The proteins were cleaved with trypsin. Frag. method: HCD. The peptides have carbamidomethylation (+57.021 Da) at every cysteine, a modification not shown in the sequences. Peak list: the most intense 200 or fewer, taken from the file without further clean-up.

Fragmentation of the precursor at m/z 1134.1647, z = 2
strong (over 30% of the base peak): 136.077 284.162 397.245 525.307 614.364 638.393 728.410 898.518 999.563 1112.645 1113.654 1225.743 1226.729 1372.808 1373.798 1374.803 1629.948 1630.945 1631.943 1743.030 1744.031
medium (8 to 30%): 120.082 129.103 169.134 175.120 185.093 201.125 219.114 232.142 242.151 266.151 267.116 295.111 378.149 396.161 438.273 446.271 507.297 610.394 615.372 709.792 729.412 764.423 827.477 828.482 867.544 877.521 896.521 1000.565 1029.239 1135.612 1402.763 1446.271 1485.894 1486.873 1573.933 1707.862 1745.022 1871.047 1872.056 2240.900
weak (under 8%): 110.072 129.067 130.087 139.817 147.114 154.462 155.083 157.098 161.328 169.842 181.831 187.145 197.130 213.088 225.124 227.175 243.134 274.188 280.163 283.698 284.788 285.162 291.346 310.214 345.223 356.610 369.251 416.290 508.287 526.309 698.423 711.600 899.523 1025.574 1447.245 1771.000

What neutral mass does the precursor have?
2266.315 Da, where the mass equals 2 times (m/z − 1.00728).

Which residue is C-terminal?
Arginine, R.

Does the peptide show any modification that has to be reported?
No modification to report.

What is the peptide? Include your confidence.
SPVLQIGSLFIITAVNPATIGR - 99%

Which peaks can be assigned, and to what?
* 120.082 = F immonium
* 157.098 = a2
* 169.134 = PV-CO internal
* 175.120 = y1
* 185.093 = b2
* 197.130 = PV internal
* 201.125 = SL internal
* 227.175 = II internal
* 232.142 = y2
* 242.151 = LQ internal
* 266.151 = b3-H2O
* 284.162 = b3
* 285.162 = b3 13C
* 310.214 = PVL internal
* 345.223 = y3
* 369.251 = a4
* 397.245 = b4
* 438.273 = PVLQ internal
* 446.271 = y4
* 507.297 = b5-H2O
* 508.287 = b5-NH3
* 525.307 = b5
* 526.309 = b5 13C
* 610.394 = a6
* 614.364 = y6
* 615.372 = y6 13C
* 638.393 = b6
* 728.410 = y7
* 729.412 = y7 13C
* 764.423 = b8-H2O
* 827.477 = y8
* 828.482 = y8 13C
* 877.521 = b9-H2O
* 898.518 = y9
* 899.523 = y9 13C
* 999.563 = y10
* 1000.565 = y10 13C
* 1025.574 = b10-NH3
* 1112.645 = y11
* 1113.654 = y11 13C
* 1225.743 = y12
* 1372.808 = y13
* 1485.894 = y14
* 1629.948 = y16
* 1630.945 = y16 13C
* 1631.943 = y16 13C2
* 1743.030 = y17
* 1744.031 = y17 13C
* 1745.022 = y17 13C2

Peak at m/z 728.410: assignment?
m/z 728.410 corresponds to y7, i.e. the last 7 residues (NPATIGR), charge 1+.

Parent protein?
Angiogenic factor with G patch and FHA domains 1 (AGGF1, Q8N302), residues 417 to 438.